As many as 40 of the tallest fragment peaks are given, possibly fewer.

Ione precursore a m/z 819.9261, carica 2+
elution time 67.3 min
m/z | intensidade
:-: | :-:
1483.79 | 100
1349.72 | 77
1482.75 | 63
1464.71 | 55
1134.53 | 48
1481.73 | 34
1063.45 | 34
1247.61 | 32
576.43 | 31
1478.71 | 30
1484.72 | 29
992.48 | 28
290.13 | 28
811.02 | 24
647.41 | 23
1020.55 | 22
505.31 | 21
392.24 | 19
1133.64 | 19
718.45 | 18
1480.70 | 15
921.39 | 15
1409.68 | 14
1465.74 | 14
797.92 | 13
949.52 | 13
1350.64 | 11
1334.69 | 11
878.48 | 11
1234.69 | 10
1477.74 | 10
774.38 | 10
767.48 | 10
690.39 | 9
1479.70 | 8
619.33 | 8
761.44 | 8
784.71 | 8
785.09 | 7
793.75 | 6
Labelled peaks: 290.13: y2, 619.33: y5, 690.39: y6, 761.44: y7, 921.39: y8, 992.48: y9, 1063.45: y10, 1134.53: y11, 1247.61: y12, 392.24: b1, 505.31: b2, 576.43: b3, 647.41: b4, 718.45: b5, 878.48: b6, 949.52: b7, 1020.55: b8, 1133.64: b9, 1234.69: b10, 1349.72: b11, 1464.71: b12, 811.02: precursor-H2O^2, 1350.64: b11 isotope, 1465.74: b12 isotope
Putative peptide: [+304.2071]-SIAAAC[+57.0215]AALTDDR
Confidence: 99%
Modified residues: a TMTpro tag on the N-terminus and carbamidomethylation on C6
Formula: C61[13C]7H116N18[15N]2O24S
Calculated mass: 1637.8368 Da
Precursor mass error: +0.5 ppm
Backbone bonds with an ion: 12 of 12
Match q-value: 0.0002
Taxon: Streptomyces formicae

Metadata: Taxonomy: Streptomyces formicae. Conditions of this sample: material: whole-cell biomass; medium: SFM agar; time: 5 days growth. Cleaved with trypsin. Acquired on Orbitrap Eclipse with CID. Fragment tolerance: 0.5 m/z.